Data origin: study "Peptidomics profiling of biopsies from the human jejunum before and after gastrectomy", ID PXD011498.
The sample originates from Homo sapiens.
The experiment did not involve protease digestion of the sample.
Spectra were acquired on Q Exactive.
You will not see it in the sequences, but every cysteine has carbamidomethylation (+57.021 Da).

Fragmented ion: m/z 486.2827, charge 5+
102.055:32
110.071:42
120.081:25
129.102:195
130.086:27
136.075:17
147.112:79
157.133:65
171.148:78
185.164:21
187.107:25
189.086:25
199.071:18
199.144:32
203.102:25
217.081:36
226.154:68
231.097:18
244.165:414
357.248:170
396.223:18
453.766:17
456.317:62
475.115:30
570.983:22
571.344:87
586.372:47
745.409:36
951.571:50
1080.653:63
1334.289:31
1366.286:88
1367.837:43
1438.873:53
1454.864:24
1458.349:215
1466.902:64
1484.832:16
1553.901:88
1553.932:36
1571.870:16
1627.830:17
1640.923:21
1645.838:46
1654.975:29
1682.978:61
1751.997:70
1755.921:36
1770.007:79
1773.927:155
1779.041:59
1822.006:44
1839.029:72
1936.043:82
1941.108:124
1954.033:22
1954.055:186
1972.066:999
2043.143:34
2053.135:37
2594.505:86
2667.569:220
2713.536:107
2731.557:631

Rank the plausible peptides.
1. VVKKIETRDGKLVSESSDVLPK (confidence 99%)

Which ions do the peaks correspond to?
147.112 -> y1, 244.165 -> y2, 357.248 -> y3, 456.317 -> y4, 571.344 -> y5, 745.409 -> y7, 199.144 -> b2, 1367.837 -> b12, 1466.902 -> b13, 1553.932 -> b14, 1682.978 -> b15, 1770.007 -> b16, 1972.066 -> b18, 129.102 -> y1-H2O, 130.086 -> y1-NH3, 226.154 -> y2-H2O, 1751.997 -> b16-H2O, 1839.029 -> b17-H2O, 1954.055 -> b18-H2O, 2053.135 -> b19-H2O, 171.148 -> a2, 1654.975 -> a15, 187.107 -> internal-VS, 189.086 -> internal-SE-CO, 199.071 -> internal-SE-H2O, 203.102 -> internal-ET-CO, 217.081 -> internal-SE, 231.097 -> internal-ET, 102.055 -> imm. E

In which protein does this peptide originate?
Keratin, type II cytoskeletal 8 (KRT8, P05787), residues 462 to 483.

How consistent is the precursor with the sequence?
m/z calculated: 486.2822. Resulting error: +1.1 ppm.